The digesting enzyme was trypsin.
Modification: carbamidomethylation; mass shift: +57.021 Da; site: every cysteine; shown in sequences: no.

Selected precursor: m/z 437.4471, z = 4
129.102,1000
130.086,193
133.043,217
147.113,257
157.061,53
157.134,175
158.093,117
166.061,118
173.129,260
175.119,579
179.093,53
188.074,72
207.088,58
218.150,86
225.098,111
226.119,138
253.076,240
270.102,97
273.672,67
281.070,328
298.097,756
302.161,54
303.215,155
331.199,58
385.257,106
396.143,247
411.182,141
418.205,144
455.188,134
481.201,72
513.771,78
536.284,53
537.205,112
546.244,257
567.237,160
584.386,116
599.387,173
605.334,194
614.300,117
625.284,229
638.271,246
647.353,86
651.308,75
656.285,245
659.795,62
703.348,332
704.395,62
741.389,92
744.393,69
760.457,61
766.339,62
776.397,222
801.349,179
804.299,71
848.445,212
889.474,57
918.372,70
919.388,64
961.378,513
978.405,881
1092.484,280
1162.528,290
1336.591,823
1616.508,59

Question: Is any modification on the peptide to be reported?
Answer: No, nothing to report.

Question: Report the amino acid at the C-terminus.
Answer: Residue: arginine (R).

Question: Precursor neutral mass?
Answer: Subtract 1.00728 from the m/z and multiply the result by 4: 1745.759 Da.

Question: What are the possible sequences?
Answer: LCHSSAICDRENER (prob. 0.99)

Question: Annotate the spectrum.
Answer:
133.04 → imm(C(cam))
158.09 → y1-NH3
175.12 → y1
207.09 → int. HS-H2O
225.10 → int. HS
270.10 → int. CH-CO
298.10 → int. CH
411.18 → b3
418.21 → y3
546.24 → y8^2+
567.24 → b5-H2O
625.28 → y10^2+
638.27 → b6-H2O
656.29 → b6
659.80 → y11-H2O^2+
703.35 → y5
801.35 → y6-NH3
961.38 → y7-NH3
978.41 → y7
1162.53 → y9
1336.59 → y11

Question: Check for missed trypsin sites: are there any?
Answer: 1 altogether: after R10.